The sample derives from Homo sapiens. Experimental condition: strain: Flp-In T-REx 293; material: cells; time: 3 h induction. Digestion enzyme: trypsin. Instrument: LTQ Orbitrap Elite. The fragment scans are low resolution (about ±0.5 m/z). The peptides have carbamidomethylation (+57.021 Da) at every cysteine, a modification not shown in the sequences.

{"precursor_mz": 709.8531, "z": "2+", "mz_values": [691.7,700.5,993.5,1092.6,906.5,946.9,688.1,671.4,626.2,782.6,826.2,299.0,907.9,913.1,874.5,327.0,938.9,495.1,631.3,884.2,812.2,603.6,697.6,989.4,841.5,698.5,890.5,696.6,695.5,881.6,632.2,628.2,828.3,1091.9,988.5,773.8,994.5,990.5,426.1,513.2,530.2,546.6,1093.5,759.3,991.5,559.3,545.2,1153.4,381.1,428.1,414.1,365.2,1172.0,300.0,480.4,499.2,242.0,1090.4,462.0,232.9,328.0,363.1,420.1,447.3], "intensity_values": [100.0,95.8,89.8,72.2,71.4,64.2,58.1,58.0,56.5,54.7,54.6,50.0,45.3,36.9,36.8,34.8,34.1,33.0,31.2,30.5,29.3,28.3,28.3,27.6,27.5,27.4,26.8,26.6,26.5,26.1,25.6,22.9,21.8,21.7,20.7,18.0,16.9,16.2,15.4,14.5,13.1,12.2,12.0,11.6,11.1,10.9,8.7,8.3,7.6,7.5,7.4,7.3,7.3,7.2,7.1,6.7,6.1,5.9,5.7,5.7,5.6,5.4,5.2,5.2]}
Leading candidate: YYVSPSDLLDDK(+4.03) (prob. 99%)
Chemical formula: C64H91[2H]4N13O23
Precursor error: +0.1 ppm
Backbone bonds with an ion: 7 of 11
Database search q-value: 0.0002
Protein: Mediator of RNA polymerase II transcription subunit 1 (MED1, Q15648)
Taxon: Homo sapiens
Fragment assignments: precursor-H2O++ = 700.5 | y9+ = 993.5 | y10+ = 1092.6 | y8+ = 906.5 | a2+ = 299.0 | b2+ = 327.0 | b4-H2O+ = 495.1 | b7+ = 812.2 | y11++ = 628.2 | y9+ isotope = 994.5 | b3+ = 426.1 | b4+ = 513.2 | y10+ isotope = 1093.5 | b10+ = 1153.4 | y3+ = 381.1 | y3-H2O+ = 363.1